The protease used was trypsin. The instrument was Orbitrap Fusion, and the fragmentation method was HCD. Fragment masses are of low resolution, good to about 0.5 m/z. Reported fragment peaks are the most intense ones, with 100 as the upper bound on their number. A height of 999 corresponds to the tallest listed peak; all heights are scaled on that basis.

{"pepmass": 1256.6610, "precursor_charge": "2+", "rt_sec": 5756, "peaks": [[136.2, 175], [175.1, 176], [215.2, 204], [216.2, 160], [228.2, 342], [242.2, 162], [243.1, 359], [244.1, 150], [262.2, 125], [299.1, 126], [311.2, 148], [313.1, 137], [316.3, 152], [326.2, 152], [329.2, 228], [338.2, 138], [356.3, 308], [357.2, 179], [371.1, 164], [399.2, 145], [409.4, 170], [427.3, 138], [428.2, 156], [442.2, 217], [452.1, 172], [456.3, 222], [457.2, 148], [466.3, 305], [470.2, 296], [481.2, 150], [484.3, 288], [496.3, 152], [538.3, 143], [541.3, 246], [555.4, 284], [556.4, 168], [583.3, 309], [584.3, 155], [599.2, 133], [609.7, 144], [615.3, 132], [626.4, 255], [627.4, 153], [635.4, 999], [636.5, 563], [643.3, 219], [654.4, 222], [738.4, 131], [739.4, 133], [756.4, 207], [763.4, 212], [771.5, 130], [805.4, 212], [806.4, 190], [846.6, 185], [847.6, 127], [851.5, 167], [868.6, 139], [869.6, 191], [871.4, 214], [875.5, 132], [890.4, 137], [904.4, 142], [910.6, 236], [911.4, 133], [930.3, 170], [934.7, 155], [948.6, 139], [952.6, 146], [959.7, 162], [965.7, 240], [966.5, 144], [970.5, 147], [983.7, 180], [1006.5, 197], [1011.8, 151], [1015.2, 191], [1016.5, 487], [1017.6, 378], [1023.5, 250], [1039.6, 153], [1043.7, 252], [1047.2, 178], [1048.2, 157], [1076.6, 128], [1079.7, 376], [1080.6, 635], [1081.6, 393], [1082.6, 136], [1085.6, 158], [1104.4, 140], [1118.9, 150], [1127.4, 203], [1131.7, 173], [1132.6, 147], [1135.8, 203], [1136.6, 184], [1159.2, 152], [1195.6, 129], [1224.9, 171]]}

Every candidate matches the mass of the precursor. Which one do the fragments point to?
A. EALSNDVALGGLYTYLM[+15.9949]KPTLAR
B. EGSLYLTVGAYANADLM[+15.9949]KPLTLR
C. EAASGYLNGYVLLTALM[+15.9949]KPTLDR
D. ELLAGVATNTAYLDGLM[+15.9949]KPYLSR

The answer is D. Ion types: b and y; matched: 3 for A, 3 for B, 3 for C and 23 for D.

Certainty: 99%
Fragment ions:
ion	m/z
imm(Y)	136.2
y1	175.1
a2	215.2
b2	243.1
y2	262.2
b3-H2O	338.2
b3	356.3
a4	399.2
b4	427.3
a5	456.3
b5-H2O	466.3
b5	484.3
y4	538.3
a6	555.4
b6	583.3
b6 isotope	584.3
a7	626.4
y5	635.4
b7	654.4
y6	763.4
b9-H2O	851.5
b9	869.6
y7	910.6
y7 isotope	911.4
b10-H2O	952.6
y17++	965.7
b10	970.5
y18++	1015.2
y8 or b11-H2O	1023.5
y19++	1043.7
y9	1080.6
y9 isotope	1081.6
y21++	1135.8
y10	1195.6